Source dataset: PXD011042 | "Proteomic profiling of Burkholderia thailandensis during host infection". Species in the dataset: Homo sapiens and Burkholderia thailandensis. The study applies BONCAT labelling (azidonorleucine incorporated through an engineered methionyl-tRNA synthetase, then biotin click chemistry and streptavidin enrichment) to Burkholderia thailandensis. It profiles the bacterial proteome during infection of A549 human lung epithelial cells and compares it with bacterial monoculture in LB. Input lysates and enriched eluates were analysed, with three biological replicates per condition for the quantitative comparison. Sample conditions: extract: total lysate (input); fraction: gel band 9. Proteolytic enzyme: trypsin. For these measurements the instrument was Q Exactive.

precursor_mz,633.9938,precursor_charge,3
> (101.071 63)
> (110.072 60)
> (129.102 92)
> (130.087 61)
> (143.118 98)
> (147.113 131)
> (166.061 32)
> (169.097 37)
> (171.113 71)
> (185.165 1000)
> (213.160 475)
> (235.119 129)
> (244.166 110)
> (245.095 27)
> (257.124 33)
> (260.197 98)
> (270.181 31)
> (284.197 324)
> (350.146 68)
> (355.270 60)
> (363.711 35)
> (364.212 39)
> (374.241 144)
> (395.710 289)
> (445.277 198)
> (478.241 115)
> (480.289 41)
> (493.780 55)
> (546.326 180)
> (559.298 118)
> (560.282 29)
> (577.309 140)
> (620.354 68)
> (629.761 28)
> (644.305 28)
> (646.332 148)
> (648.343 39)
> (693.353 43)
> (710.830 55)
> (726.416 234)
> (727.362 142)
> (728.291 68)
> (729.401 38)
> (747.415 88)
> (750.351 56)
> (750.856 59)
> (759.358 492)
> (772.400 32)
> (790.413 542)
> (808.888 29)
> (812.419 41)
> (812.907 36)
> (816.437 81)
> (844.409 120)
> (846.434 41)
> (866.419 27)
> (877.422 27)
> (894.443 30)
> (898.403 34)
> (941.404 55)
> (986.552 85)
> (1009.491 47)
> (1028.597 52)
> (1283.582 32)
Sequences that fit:
#1 LVAVPHDKVC[+47.9847]PM[+15.9949]TANIK (0.90)
Elemental formula: C81H138N22O26S2
Monoisotopic mass: 1898.9594 Da
Matched intensity: 79%
Bond coverage: 13 of 16
Species: Burkholderia thailandensis
Ion assignments:
185.165 a2
790.413 y7
759.358 y13++
213.160 b2
284.197 b3
395.710 y7++
726.416 y7-CH4SO
445.277 y4
546.326 y5
374.241 y3
727.362 y13-CH4SO++
577.309 internal PHDKV
147.113 y1
235.119 internal PH
844.409 y15++
478.241 internal PHDK
260.197 y2
143.118 internal VA-CO
129.102 y1-H2O
171.113 internal VA
350.146 internal PHD
130.087 y1-NH3
110.072 imm(H)
750.856 y13-NH3++
750.351 y13-H2O++
710.830 y12++
941.404 y8
693.353 y6
480.289 b9++
363.711 y7-CH4SO++
1283.582 y11
772.400 y7-H2O
270.181 internal VAV
808.888 y14++
644.305 internal PM[+15.9949]TANI
877.422 b16++
245.095 internal PM[+15.9949]